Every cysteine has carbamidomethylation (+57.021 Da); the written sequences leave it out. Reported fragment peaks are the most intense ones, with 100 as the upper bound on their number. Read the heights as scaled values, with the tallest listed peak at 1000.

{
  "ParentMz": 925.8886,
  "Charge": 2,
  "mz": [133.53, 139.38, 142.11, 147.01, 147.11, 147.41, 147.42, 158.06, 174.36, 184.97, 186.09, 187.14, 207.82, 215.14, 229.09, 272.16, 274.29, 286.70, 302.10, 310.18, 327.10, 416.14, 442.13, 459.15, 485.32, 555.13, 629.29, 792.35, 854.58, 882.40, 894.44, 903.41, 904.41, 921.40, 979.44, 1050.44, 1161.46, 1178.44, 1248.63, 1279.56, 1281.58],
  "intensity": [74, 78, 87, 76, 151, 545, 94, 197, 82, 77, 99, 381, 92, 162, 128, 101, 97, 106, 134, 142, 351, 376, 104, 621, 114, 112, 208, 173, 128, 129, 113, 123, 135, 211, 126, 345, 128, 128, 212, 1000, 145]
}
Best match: [+43.0058]-NADDITQEEYGDFYK (confidence 0.80)
Precursor neutral mass: 1849.763 Da
Peak assignments:
| m/z | ion |
|---|---|
| 147.11 | y1 |
| 158.06 | b1 |
| 187.14 | IT-CO internal |
| 215.14 | IT internal |
| 229.09 | b2 |
| 302.10 | ADD internal |
| 310.18 | y2 |
| 327.10 | b3-NH3 |
| 442.13 | b4-NH3 |
| 459.15 | b4 |
| 629.29 | y5 |
| 792.35 | y6 |
| 921.40 | y7 |
| 1050.44 | y8 |
| 1161.46 | y9-NH3 |
| 1279.56 | y10 |

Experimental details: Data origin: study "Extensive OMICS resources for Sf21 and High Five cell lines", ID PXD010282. Organisms in this study: Spodoptera frugiperda and Trichoplusia ni. Conditions of this sample: strain: High Five; material: cells; extract: tryptic peptides, high pH reversed-phase prefractionated; method: MaxQuant Andromeda peak list, HCD FTMS. Digestion of the proteins employed trypsin. These are deconvoluted peaks, so an ion of higher charge, the precursor included, can appear at its 1+ m/z.